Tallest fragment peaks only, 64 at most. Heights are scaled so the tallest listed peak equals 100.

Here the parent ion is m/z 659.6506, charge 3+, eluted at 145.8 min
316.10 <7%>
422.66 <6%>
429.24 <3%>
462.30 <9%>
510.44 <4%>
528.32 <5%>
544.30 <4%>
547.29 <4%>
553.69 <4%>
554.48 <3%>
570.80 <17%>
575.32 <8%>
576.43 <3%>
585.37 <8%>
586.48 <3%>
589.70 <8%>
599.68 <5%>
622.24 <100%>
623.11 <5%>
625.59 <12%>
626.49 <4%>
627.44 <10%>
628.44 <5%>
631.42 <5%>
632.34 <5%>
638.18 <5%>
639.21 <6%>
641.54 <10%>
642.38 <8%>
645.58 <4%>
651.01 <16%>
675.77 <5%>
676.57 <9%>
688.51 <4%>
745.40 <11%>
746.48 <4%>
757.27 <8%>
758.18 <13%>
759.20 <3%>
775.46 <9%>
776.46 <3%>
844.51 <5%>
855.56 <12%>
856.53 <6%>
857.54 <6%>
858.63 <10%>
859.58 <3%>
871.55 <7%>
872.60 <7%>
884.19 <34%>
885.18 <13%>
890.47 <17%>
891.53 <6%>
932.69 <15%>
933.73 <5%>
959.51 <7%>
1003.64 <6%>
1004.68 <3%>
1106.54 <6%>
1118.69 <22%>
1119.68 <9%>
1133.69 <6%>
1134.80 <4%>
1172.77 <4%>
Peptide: LPGPVYPFFDVC(+57.02)WHDK
Match confidence: high
Calculated mass: 1975.9291 Da | Bond coverage: 10 of 15 | Measured neutral mass: 1975.930 Da | Residues whose order the peaks leave open: P4-V5, Y6-F8, W13-H14, D15-K16
Peak identities: 570.80 (y13+++) | 585.37 (y4+) | 586.48 (y4+ iso1) | 622.24 (y15+++) | 627.44 (b6+ or y9++) | 745.40 (y5+) | 746.48 (y5+ iso1) | 757.27 (y11++) | 844.51 (y6+) | 855.56 (y13++) | 858.63 (b14++) | 871.55 (b8+) | 884.19 (y14++) | 932.69 (y15++) | 959.51 (y7+) | 1106.54 (y8+) | 1133.69 (b10+) | 1134.80 (b10+ iso1)

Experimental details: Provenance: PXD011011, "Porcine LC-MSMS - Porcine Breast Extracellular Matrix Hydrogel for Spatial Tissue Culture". Species of origin: Sus scrofa domesticus. Digestion enzyme: trypsin. Measured on LTQ Orbitrap Elite. Low-resolution MS/MS; allow 0.5 m/z on fragment masses.